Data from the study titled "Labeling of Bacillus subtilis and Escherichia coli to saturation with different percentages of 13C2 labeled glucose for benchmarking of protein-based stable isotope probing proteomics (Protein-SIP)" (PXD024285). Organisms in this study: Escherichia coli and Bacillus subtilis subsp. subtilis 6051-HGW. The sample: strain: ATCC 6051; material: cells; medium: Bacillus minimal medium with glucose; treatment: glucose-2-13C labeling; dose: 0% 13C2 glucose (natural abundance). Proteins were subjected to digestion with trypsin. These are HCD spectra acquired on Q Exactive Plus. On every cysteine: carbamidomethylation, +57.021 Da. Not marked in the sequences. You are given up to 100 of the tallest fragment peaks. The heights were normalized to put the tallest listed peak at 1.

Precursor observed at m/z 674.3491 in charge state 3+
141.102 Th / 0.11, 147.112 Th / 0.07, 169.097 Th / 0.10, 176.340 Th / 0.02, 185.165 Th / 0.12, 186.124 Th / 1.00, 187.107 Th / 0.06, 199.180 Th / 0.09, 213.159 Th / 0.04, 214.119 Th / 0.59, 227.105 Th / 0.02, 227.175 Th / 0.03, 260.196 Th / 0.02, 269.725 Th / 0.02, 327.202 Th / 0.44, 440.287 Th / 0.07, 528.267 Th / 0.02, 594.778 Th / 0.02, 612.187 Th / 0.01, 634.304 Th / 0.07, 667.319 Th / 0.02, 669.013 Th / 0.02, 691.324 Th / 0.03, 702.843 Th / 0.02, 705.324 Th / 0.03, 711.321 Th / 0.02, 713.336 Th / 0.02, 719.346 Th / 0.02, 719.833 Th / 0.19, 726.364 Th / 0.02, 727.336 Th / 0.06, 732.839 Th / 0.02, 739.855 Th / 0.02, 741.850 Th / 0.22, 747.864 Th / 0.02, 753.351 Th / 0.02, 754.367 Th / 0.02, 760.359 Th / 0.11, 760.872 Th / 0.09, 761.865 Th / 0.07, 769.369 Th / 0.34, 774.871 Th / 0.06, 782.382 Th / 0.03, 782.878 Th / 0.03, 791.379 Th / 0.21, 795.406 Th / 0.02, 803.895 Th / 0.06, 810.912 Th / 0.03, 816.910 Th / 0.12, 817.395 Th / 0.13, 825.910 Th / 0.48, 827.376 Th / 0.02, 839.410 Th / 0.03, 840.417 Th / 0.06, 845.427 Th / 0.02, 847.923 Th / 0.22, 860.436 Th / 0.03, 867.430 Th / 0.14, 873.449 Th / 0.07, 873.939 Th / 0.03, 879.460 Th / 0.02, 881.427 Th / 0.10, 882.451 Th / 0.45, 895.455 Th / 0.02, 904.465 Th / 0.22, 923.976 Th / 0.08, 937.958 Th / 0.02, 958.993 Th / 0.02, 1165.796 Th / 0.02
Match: TRLIQDDVNETAYNQIK
Posterior probability: 75%
Alternatives: something unlisted (25%)
Observed mass: 2020.025 Da
Ions assigned: {"b3++": 186.124, "int(VN)": 214.119, "y14++": 825.910, "y15++": 882.451, "y13++": 769.369, "b14++": 817.395, "y14-H2O++": 816.910, "b13++": 760.359, "b15++": 881.427, "int(LI-CO)": 199.180, "y15-H2O++": 873.449, "y1": 147.112, "y12++": 705.324, "y15-NH3++": 873.939, "int(LI)": 227.175, "b16++": 937.958, "b9++": 528.267, "y2": 260.196}